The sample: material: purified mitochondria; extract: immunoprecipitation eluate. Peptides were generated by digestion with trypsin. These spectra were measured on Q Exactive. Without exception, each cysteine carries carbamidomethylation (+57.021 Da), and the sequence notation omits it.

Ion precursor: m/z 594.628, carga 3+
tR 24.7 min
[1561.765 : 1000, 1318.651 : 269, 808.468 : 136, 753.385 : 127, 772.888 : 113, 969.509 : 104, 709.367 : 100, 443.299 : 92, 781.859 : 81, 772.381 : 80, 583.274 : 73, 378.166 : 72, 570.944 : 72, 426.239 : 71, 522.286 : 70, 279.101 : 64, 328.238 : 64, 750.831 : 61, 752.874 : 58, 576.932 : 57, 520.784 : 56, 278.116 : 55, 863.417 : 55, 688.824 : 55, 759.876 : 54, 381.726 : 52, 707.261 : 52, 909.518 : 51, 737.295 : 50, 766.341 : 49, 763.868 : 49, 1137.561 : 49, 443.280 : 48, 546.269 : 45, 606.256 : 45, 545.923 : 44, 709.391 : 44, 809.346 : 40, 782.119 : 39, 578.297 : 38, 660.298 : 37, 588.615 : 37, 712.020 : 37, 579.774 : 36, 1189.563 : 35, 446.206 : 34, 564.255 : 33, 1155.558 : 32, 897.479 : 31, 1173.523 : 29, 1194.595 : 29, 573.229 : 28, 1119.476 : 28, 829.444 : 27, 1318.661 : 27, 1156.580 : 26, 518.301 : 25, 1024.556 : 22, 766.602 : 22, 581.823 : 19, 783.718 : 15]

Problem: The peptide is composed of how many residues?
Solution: It has 16 residues.

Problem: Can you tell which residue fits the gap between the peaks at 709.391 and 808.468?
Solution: Here the gap is 99.077, a match for valine (V) with its residue mass of 99.068.

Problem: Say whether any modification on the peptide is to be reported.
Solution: No, there is none to report.

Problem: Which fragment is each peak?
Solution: 1561.77 y14, 1318.65 y11, 808.47 y7, 772.89 y14-NH3++, 709.37 y12++, 443.30 y4, 772.38 y14-H2O++, 378.17 int(VYD), 426.24 int(EPAK), 279.10 int(YD), 328.24 y3-H2O, 752.87 y13++, 520.78 y9++, 278.12 b3, 909.52 y8, 1137.56 y10-H2O, 709.39 y6, 578.30 y10++, 588.62 precursor-H2O+++, 446.21 b5-H2O

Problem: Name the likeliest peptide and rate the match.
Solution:
* GYGSVYDMTVHEPAKK - 0.99